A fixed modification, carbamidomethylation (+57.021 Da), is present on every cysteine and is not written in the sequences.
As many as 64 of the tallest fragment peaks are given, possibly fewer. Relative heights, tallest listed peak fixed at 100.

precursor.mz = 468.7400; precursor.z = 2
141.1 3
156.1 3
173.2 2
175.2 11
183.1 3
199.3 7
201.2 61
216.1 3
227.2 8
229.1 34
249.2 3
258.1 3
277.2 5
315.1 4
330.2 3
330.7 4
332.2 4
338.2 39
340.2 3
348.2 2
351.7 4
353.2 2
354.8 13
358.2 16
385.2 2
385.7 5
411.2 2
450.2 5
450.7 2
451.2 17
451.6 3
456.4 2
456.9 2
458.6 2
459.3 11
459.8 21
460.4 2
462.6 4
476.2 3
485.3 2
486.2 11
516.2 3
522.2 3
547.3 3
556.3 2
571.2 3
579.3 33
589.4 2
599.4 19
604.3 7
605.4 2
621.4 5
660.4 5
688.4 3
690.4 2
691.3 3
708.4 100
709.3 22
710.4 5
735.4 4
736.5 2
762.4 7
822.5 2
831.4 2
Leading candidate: DIEQIYR
Conf.: very strong, 99%
Lower-ranked matches: n/a
Monoisotopic mass: 935.4712 Da
Matched intensity: 73%
Backbone bonds with an ion: 6 of 6
Protein match: magnesium chelatase (AB1Y20_016567, A0AB34ICV3)
Position in protein: 876-882
Species: Prymnesium parvum
Order not fixed by the main ion series: none
Explained peaks: y1 at 175.2, a2 at 201.2, b2 at 229.1, a3 at 330.2, y2 at 338.2, b3-H2O at 340.2, y5(2+) at 354.8, b3 at 358.2, y6(2+) at 411.2, y3 at 451.2, p-H2O(2+) at 459.8, b4 at 486.2, y4 at 579.3, b5 at 599.4, y5-H2O at 690.4, y5-NH3 at 691.3, y5 at 708.4, y5+i at 709.3, b6 at 762.4

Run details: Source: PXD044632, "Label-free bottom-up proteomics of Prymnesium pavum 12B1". In terms of species, the sample is from Prymnesium parvum. Recorded for this sample: strain: 12B1; material: lyophilized cell pellet; extract: tryptic peptides (urea/SDS lysate). Digested with trypsin. Data were collected with CID fragmentation on Orbitrap Fusion. Fragment masses are of low resolution, good to about 0.5 m/z.